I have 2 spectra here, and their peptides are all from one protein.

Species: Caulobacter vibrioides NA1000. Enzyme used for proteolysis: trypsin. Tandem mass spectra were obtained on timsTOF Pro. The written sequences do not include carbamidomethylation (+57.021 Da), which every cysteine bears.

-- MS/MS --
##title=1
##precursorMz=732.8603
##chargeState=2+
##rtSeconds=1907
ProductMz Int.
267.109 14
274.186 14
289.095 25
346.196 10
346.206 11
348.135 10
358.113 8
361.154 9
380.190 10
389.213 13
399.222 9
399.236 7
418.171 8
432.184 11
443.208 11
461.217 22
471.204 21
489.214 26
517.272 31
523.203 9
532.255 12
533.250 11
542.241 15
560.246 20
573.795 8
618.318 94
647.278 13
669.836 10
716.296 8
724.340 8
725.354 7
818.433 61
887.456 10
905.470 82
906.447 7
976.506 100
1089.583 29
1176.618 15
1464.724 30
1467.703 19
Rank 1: AGCSLASSITGADVR (secure, 99%)
Peak assignments:
274.186 y2
289.095 b3
358.113 b4-H2O
361.154 internal CSL
389.213 y3
418.171 internal GCSL
461.217 a5
471.204 b5-H2O
489.214 b5
517.272 y5
532.255 a6
542.241 b6-H2O
560.246 b6
618.318 y6
647.278 b7
716.296 b8-H2O
724.340 prec-NH3^2
818.433 y8
887.456 y9-H2O
905.470 y9
976.506 y10
1089.583 y11
1176.618 y12

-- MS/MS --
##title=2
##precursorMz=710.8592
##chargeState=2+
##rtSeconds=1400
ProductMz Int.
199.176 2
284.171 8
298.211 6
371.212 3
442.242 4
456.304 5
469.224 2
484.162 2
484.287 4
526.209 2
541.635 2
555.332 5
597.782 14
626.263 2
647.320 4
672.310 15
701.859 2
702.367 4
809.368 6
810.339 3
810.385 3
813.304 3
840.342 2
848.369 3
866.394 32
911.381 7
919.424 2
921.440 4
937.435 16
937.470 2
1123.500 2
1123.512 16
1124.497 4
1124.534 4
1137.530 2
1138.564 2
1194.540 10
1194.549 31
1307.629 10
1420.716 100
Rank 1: IIAWAGHCEVHK (secure, 99%)
Peak assignments:
284.171 y2
298.211 b3
442.242 internal IAWA
469.224 y8^2
484.162 internal GHCE
484.287 b4
526.209 internal HCEV
555.332 b5
597.782 y10^2
672.310 y5
701.859 prec-H2O^2
809.368 y6
848.369 y7-H2O
866.394 y7
919.424 y8-H2O
937.435 y8
1123.512 y9
1137.530 b10
1194.549 y10
1307.629 y11
1420.716 prec

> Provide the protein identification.
Quinolinate synthase (nadA, B8H2F3).

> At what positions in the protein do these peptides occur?
AGCSLASSITGADVR (125-139), IIAWAGHCEVHK (209-220).

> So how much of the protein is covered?
27 of 367 amino acid residues (7%).